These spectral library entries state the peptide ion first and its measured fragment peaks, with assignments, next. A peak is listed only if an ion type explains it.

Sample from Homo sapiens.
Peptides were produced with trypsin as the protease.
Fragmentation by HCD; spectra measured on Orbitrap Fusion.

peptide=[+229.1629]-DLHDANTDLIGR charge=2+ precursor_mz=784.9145
158.09 10 y1-NH3+
175.12 38 y1+
215.11 14 y2-NH3+
230.17 35 cleaved tag
232.14 15 y2+
251.15 6 int LH
345.19 100 b1+
366.18 5 int LHD
402.16 6 int DANT
430.29 23 a2+
448.22 20 b6++
458.31 90 y4+
489.75 5 b7-H2O++
498.75 7 b7++
547.26 10 b8-H2O++
547.75 16 b8-NH3++
556.26 92 b8++
567.34 10 a3+
573.33 7 y5+
595.33 17 b3+
604.30 4 b9-NH3++
612.80 13 b9++
710.36 58 b4+
775.90 7 parent-H2O++
781.39 8 b5+
788.42 4 y7+
859.46 73 y8+
895.45 7 b6+
957.46 5 y9-NH3+
974.49 27 y9+
1093.51 6 b8-H2O+
1111.53 57 b8+
1224.62 49 b9+
Certainty: almost certain, 99%

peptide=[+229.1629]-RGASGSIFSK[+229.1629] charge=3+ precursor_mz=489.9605
120.08 100 immonium F
230.17 91 cleaved tag
329.69 6 b5++
364.20 7 b6-H2O++
373.21 33 b6++
376.28 41 y1+
420.75 5 b7-H2O++
429.75 11 b7++
463.31 94 y2+
483.96 5 parent-H2O+++
503.29 11 b8++
610.38 64 y3+
641.36 8 b5-NH3+
717.42 19 a6+
727.40 9 b6-H2O+
728.39 22 b6-NH3+
745.41 29 b6+
830.50 30 a7+
841.47 5 b7-NH3+
858.50 12 b7+
Certainty: highly likely, 95%

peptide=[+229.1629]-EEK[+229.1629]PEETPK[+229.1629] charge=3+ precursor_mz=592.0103
230.17 100 cleaved tag
331.21 8 a1+
359.21 13 b1+
376.27 16 y1+
423.26 26 b3++
460.26 9 a2+
473.33 79 y2+
488.25 19 b2+
536.31 28 b5++
574.37 18 y3+
586.01 15 parent-H2O+++
600.83 26 b6++
642.34 9 b7-H2O++
643.89 22 y7++
651.35 14 b7++
703.41 11 y4+
708.41 10 y8++
845.52 8 b3+
929.51 44 y6+
1200.65 6 b6+
1301.68 6 b7+
Certainty: almost certain, 99%

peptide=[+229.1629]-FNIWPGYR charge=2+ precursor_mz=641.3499
120.08 32 immonium F
136.08 23 immonium Y
158.09 7 y1-NH3+
159.09 24 immonium W
175.12 29 y1+
230.17 100 cleaved tag
318.14 4 int PGY
321.15 3 y2-NH3+
349.24 5 a1+
377.23 6 b1+
463.29 4 a2+
475.23 16 y4-NH3+
491.28 26 b2+
492.25 15 y4+
576.37 14 a3+
604.36 23 b3+
632.84 2 parent-NH3++
661.31 3 y5-NH3+
678.34 6 y5+
762.44 5 a4+
773.42 4 b4-NH3+
790.44 10 b4+
791.43 7 y6+
888.45 2 y7-NH3+
905.47 9 y7+
944.51 3 b6+
Certainty: almost certain, 99%

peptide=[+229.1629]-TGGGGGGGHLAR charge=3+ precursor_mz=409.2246
157.13 6 int LA-CO
158.09 20 y1-NH3+
167.09 15 int GH-CO
175.12 96 y1+
185.13 9 int LA
195.09 17 int GH
223.16 10 int HL-CO
229.13 11 y2-NH3+
230.17 60 cleaved tag
246.16 50 y2+
248.65 69 y4++
251.15 10 int HL
252.11 12 int GGH
277.16 30 y5++
305.67 18 y6++
331.22 15 b1+
334.19 23 y7++
359.24 100 y3+
362.70 14 y8++
419.72 6 y10++
434.21 8 b9++
445.26 43 b3+
474.29 14 a4+
496.29 24 y4+
502.28 93 b4+
526.28 5 b11++
553.32 15 y5+
559.30 30 b5+
588.33 8 a6+
610.34 18 y6+
616.32 17 b6+
645.36 13 a7+
667.37 22 y7+
673.35 33 b7+
702.37 17 a8+
724.38 14 y8+
730.37 55 b8+
895.45 13 y11+
Certainty: almost certain, 99%

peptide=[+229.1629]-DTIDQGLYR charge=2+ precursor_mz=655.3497
136.08 58 immonium Y
158.09 11 y1-NH3+
175.12 35 y1+
230.17 100 cleaved tag
301.11 3 int DQG
317.20 6 a1+
321.15 11 y2-NH3+
338.18 3 y2+
345.20 39 b1+
418.25 4 a2+
446.25 9 b2+
531.33 3 a3+
559.33 9 b3+
619.32 8 y5-NH3+
636.34 40 y5+
646.35 4 parent-H2O++
674.35 31 b4+
751.37 4 y6+
802.41 9 b5+
859.43 28 b6+
864.46 3 y7+
944.52 5 a7+
965.50 18 y8+
972.52 9 b7+
Certainty: almost certain, 99%